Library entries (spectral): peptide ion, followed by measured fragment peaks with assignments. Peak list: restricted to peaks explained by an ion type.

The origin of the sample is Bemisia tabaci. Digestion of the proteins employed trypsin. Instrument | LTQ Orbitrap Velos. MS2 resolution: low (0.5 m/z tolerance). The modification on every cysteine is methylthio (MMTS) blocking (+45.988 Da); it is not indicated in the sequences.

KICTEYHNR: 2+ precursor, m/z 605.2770
[596.5, 100] precursor-H2O 2+;
[968.3, 79] y7;
[541.3, 58] y8 2+;
[589.3, 34] y4;
[969.2, 33] y7 iso1;
[484.9, 28] y7 2+;
[819.3, 24] y6;
[1081.3, 24] y8;
[718.3, 19] y5;
[1082.3, 13] y8 iso1;
[820.5, 11] y6 iso1;
[590.3, 11] y4 iso1;
[921.4, 8] b7;
[719.4, 6] y5 iso1;
[289.3, 6] y2;
[621.3, 5] b5
Estimated confidence: very strong